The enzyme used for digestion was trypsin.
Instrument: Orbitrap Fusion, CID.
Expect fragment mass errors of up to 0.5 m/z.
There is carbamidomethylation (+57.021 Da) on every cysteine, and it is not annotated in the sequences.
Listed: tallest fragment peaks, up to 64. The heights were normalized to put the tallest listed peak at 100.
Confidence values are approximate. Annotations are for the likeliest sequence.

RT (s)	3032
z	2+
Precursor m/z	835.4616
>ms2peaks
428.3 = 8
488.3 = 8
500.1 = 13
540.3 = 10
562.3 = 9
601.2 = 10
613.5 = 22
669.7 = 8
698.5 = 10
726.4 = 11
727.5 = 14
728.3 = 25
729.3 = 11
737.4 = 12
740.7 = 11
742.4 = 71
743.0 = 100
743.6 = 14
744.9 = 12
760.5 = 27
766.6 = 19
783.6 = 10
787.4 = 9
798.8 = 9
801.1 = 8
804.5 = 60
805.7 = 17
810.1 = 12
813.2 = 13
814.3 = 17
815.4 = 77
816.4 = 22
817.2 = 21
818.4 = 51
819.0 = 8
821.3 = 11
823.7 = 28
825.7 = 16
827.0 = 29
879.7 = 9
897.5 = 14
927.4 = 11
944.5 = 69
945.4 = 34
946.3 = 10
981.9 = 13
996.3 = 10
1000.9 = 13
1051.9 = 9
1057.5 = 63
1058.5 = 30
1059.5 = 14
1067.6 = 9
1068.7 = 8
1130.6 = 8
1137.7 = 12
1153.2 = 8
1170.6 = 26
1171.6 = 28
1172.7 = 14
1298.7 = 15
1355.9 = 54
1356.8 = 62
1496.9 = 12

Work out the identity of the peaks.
[(728.3, "y6"), (815.4, "y7 +S"), (944.5, "y8 +E"), (1057.5, "y9 +L"), (1170.6, "y10 +L"), (1298.7, "y11 +Q"), (1355.9, "y12 +G"), (742.4, "y13^2 +K"), (500.1, "b5"), (613.5, "b6 +L"), (726.4, "b7 +L"), (927.4, "y8-NH3"), (669.7, "y12-H2O^2"), (729.3, "y6 iso1"), (816.4, "y7 iso1"), (945.4, "y8 iso1"), (1058.5, "y9 iso1")]

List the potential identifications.
SVKGQLLESGYGYLR
Certainty: confident, 99%